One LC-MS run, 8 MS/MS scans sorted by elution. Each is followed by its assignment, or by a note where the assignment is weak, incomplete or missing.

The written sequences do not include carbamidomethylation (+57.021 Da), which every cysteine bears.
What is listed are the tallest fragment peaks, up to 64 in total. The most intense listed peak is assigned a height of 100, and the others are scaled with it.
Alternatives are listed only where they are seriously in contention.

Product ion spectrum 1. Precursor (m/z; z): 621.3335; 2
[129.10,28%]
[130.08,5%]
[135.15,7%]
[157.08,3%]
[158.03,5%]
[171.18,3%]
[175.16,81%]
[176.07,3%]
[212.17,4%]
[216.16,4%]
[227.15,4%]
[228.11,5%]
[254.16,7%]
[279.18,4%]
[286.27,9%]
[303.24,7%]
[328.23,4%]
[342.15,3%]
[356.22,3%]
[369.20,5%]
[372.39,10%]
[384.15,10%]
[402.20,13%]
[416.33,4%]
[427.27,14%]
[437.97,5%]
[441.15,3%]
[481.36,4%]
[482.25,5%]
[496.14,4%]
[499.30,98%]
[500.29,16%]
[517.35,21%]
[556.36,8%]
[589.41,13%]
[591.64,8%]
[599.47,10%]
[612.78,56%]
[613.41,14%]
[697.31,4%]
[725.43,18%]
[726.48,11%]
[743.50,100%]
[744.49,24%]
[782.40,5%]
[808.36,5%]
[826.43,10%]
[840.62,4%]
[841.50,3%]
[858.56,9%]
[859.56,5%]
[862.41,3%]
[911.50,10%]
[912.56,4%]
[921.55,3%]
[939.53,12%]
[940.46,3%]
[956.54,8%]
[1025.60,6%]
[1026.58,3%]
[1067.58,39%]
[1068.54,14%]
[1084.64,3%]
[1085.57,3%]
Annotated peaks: 175.16 = y1 +R, 303.24 = y2 +K, 416.33 = y3 +I, 517.35 = y4 +T, 743.50 = y6 +PE, 372.39 = y6 2+, 858.56 = y7 +D, 228.11 = b2 +[Acetyl]-AN, 384.15 = b3 +R, 499.30 = b4 +D, 725.43 = b6 +PE, 826.43 = b7 +T, 939.53 = b8 +I, 1067.58 = b9 +K, 157.08 = y1-H2O, 286.27 = y2-NH3, 481.36 = b4-H2O, 482.25 = b4-NH3, 808.36 = b7-H2O, 921.55 = b8-H2O, 356.22 = a3, 911.50 = a8, 612.78 = precursor-H2O 2+, 500.29 = b4 13C, 744.49 = y6 13C, 859.56 = y7 13C, 940.46 = b8 13C, 1068.54 = b9 13C
Leading candidate: [Acetyl]-ANRDPETIKR (near certain, 99%)
Error: +0.0 ppm | Matched intensity: 71% | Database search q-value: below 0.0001 | Precursor neutral mass: 1240.652 Da

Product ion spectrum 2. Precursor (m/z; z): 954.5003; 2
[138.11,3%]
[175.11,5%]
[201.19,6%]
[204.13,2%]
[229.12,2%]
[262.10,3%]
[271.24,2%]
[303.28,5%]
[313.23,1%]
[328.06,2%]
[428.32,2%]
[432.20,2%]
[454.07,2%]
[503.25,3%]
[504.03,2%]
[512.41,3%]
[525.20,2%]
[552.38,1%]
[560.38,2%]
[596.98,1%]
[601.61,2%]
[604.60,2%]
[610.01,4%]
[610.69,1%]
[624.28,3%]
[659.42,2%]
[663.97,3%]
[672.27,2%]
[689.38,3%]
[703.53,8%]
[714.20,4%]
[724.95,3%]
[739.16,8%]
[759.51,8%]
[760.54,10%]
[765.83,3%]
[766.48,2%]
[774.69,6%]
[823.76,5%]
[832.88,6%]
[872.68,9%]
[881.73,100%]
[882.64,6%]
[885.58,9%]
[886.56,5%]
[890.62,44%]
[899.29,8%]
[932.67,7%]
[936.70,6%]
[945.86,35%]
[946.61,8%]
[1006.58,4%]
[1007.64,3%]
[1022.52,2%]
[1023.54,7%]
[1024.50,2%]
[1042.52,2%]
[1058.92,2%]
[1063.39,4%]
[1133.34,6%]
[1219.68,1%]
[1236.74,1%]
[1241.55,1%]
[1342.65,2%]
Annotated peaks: 262.10 = y2 +DK, 503.25 = y5 +AAV, 689.38 = y7 +GE, 885.58 = y9 +PV, 1023.54 = b8, 881.73 = b16 2+, 1006.58 = b8-NH3, 872.68 = b16-H2O 2+, 739.16 = b13 2+ or y14-H2O 2+, 945.86 = precursor-H2O 2+, 1007.64 = b8-NH3 13C, 1024.50 = b8 13C
Leading candidate: RRTEETLHPVGEAAVDK (near certain, 99%)
Error: -0.0 ppm | Matched intensity: 46% | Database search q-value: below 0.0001 | Species: Mycolicibacterium smegmatis | Precursor neutral mass: 1906.986 Da

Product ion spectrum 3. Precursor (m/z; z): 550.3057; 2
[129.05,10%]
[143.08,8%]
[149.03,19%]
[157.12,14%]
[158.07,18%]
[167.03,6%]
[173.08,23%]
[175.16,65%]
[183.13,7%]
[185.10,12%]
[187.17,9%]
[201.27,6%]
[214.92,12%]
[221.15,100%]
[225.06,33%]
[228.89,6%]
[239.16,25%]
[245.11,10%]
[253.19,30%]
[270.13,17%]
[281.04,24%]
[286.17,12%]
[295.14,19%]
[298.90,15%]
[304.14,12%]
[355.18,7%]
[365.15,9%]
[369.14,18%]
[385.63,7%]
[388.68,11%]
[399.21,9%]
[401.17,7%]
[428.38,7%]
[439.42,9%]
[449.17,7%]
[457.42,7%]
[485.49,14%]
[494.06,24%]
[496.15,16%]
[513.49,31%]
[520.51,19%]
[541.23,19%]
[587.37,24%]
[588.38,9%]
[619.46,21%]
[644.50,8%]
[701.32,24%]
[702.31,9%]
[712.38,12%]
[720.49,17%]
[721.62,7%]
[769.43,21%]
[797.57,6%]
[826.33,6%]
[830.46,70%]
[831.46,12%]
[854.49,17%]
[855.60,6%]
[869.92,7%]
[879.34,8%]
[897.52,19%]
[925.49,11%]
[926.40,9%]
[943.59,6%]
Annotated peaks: 175.16 = y1 +R, 513.49 = y5, 644.50 = y6 +M, 701.32 = y7 +G, 830.46 = y8 +E, 494.06 = y9 2+ +R, 270.13 = b2 +LR, 587.37 = b5 +EGM, 797.57 = b7 +PI, 854.49 = b8 +G, 925.49 = b9 +A, 157.12 = y1-H2O, 286.17 = y3-NH3, 253.19 = b2-NH3, 428.38 = a4, 769.43 = a7, 897.52 = a9, 541.23 = precursor-H2O 2+, 588.38 = b5 13C, 702.31 = y7 13C, 831.46 = y8 13C, 855.60 = b8 13C
Leading candidate: LREGMPIGAR (near certain, 99%)
Error: +0.0 ppm | Matched intensity: 43% | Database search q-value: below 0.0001 | Species: Mycolicibacterium smegmatis | Precursor neutral mass: 1098.597 Da

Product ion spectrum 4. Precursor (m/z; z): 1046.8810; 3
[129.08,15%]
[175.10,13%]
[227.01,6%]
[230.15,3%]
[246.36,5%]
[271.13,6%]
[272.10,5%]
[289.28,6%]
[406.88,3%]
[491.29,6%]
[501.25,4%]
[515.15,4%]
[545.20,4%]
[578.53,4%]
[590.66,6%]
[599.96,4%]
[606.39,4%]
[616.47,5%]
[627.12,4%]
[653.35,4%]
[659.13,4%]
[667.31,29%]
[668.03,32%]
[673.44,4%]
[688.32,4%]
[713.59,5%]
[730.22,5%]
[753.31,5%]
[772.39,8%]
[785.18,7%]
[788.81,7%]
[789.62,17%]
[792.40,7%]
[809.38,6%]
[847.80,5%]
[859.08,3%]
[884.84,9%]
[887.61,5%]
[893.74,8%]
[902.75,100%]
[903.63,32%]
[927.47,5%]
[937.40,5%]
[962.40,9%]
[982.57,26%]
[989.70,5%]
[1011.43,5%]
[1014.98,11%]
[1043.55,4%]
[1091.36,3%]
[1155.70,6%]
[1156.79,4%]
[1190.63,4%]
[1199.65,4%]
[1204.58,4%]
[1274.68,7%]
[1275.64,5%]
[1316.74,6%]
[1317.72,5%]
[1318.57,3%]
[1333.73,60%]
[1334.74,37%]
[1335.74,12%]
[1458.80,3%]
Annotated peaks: 175.10 = y1 +R, 884.84 = y8, 491.29 = y9 2+ +P, 859.08 = b17 2+, 902.75 = b18 2+ +S
Leading candidate: ICDQMTGTPQGSAAQVASLLGAPVILVVDAR (toss-up, 60%)
Precursor neutral mass: 3137.621 Da

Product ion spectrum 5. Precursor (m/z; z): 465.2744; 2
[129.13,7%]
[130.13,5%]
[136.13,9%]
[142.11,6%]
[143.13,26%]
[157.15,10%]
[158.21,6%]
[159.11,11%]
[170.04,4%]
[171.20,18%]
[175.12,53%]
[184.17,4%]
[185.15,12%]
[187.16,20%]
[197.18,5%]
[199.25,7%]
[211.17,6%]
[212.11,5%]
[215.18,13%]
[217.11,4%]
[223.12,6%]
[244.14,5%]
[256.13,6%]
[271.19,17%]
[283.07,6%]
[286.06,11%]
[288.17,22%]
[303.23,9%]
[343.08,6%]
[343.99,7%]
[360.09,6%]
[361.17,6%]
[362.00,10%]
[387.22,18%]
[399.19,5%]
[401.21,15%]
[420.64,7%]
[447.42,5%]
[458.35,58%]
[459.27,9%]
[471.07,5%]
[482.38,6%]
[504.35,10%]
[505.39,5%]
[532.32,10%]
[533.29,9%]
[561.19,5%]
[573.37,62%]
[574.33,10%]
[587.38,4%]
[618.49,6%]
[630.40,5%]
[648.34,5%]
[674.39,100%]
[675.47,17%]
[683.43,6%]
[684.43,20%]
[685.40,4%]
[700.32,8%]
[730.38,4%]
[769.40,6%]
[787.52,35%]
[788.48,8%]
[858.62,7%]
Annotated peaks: 175.12 = y1 +R, 288.17 = y2 +I, 387.22 = y3 +V, 458.35 = y4 +A, 573.37 = y5 +D, 674.39 = y6 +T, 787.52 = y7 +L, 858.62 = y8 +A, 143.13 = b2 +AA, 256.13 = b3 +L, 157.15 = y1-H2O, 271.19 = y2-NH3, 769.40 = y7-H2O, 459.27 = y4 13C, 574.33 = y5 13C, 675.47 = y6 13C, 788.48 = y7 13C
Leading candidate: AALTDAVIR (near certain, 99%)
Error: +0.1 ppm | Matched intensity: 56% | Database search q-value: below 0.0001 | Precursor neutral mass: 928.534 Da

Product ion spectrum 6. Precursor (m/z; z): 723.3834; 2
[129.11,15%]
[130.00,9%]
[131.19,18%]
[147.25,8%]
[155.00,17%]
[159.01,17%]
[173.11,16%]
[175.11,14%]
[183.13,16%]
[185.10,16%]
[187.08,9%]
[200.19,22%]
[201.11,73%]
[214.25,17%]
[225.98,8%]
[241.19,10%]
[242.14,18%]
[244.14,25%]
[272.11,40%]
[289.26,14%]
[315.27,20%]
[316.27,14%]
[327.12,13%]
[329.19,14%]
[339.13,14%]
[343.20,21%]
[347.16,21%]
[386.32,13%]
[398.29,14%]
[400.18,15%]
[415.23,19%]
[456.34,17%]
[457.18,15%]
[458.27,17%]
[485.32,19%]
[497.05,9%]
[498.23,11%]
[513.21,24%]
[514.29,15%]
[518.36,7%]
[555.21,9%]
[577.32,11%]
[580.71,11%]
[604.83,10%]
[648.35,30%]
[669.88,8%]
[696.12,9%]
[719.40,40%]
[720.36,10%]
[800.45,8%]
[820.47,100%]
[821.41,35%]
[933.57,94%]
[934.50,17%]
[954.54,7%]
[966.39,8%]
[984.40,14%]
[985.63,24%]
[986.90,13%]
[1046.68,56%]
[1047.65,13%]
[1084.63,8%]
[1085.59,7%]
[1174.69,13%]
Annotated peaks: 175.11 = y1 +R, 347.16 = y3 +AT, 577.32 = y5 +TE, 648.35 = y6 +A, 719.40 = y7 +A, 820.47 = y8 +T, 933.57 = y9 +I, 1046.68 = y10 +L, 1174.69 = y11 +Q, 201.11 = b2 +AE, 272.11 = b3 +A, 400.18 = b4 +Q, 513.21 = b5 +L, 329.19 = y3-H2O, 183.13 = b2-H2O, 173.11 = a2, 244.14 = a3, 485.32 = a5, 458.27 = y4-H2O or y9-H2O 2+, 720.36 = y7 13C, 821.41 = y8 13C, 934.50 = y9 13C, 1047.65 = y10 13C
Leading candidate: AEAQLITAATEATR (near certain, 99%)
Error: +0.1 ppm | Matched intensity: 57% | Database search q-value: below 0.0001 | Species: Mycolicibacterium smegmatis | Precursor neutral mass: 1444.752 Da

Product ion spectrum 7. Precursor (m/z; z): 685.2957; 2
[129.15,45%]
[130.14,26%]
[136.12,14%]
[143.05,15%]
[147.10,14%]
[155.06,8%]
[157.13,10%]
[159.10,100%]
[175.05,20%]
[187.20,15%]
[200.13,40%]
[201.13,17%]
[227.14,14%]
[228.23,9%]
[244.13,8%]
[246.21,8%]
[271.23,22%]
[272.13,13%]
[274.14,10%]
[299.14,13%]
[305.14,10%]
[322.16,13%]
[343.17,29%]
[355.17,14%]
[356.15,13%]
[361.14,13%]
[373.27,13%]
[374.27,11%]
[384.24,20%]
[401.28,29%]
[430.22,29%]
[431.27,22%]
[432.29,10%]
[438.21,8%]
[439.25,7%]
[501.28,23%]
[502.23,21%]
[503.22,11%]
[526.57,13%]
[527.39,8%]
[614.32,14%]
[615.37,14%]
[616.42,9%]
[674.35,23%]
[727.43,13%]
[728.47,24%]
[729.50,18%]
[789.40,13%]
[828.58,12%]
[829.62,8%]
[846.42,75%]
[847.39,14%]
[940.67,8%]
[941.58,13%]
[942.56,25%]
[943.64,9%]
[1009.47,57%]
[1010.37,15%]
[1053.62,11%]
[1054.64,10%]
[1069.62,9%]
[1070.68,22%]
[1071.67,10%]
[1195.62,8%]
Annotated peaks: 401.28 = y3 +PER, 674.35 = y5 +CL, 789.40 = y6 +D, 846.42 = y7 +G, 1009.47 = y8 +Y, 361.14 = b3 +SSW, 384.24 = y3-NH3, 343.17 = b3-H2O, 147.10 = a2, 157.13 = b2-H2O or y1-H2O, 175.05 = b2 or y1, 136.12 = Y immonium, 159.10 = W immonium, 847.39 = y7 13C, 1010.37 = y8 13C
Leading candidate: SSWYGDCLPER (near certain, 99%)
Error: -0.0 ppm | Matched intensity: 38% | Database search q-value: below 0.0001 | Species: Mycolicibacterium smegmatis | Precursor neutral mass: 1368.577 Da

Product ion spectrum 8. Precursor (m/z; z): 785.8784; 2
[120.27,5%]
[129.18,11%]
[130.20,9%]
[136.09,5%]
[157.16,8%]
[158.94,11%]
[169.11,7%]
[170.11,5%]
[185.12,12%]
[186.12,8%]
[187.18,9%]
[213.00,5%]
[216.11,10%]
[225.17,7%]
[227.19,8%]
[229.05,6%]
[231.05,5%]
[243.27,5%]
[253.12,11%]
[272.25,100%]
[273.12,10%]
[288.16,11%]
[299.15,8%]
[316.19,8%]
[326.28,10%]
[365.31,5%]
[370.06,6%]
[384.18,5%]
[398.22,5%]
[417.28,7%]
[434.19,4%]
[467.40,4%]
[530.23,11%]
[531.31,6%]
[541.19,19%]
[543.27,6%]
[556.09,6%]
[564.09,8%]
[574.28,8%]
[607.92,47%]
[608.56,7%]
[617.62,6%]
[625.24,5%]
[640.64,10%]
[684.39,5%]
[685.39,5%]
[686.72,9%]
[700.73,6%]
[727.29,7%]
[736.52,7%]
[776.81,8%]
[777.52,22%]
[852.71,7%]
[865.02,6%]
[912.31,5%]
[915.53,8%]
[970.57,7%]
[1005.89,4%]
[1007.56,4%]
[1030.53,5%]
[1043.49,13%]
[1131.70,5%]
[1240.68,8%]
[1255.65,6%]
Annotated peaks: 272.25 = y2 +PR, 541.19 = y5 +PGD, 640.64 = y6 +V, 1255.65 = y12, 316.19 = b2 +WE, 417.28 = b3 +T, 1030.53 = b9, 157.16 = y1-H2O, 1007.56 = y10-H2O, 288.16 = a2, 776.81 = precursor-H2O 2+
Leading candidate: WETELNSAVPGDPR (very likely, 90%)
Error: -0.1 ppm | Matched intensity: 30% | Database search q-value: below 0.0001 | Species: Mycolicibacterium smegmatis | Precursor neutral mass: 1569.742 Da

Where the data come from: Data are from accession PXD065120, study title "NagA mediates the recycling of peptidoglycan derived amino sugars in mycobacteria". Species: Mycolicibacterium smegmatis. Conditions of this sample: material: whole cells; medium: Middlebrook 7H9; time: mid-exponential phase (OD600 0.8); genotype: wild type. The enzyme used for digestion was trypsin. The mass spectrometer used for acquisition was Orbitrap Fusion. Fragment m/z values are accurate only to about 0.5.